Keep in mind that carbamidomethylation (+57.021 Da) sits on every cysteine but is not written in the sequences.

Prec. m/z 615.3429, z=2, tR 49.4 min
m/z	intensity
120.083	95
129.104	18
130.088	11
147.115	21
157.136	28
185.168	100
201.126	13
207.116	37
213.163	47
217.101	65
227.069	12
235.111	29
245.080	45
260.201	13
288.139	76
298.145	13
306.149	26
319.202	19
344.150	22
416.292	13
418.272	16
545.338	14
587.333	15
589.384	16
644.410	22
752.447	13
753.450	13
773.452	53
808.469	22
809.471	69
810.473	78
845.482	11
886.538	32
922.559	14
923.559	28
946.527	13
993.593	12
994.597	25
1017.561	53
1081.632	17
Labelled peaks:
y7 773.452
b2 245.080
y8 886.538
y6 644.410
b3 344.150
y1 147.115
y1-18 129.104
y5 545.338
y4 416.292
y2 260.201
b2-18 227.069
y1-17 130.088
ID: EDVIEVEGVIK 0.99
Modified residues: none
Calculated mass: 1228.6551 Da
Share of listed intensity explained: 22%
Backbone bonds with an ion: 8 of 10
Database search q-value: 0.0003
Source protein: Translation initiation factor IF-1 (infA, A0A1D2KUH5)

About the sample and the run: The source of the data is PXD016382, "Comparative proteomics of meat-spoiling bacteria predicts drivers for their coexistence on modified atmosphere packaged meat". Digest: trypsin. MS instrument: Q Exactive HF-X | fragmentation: HCD.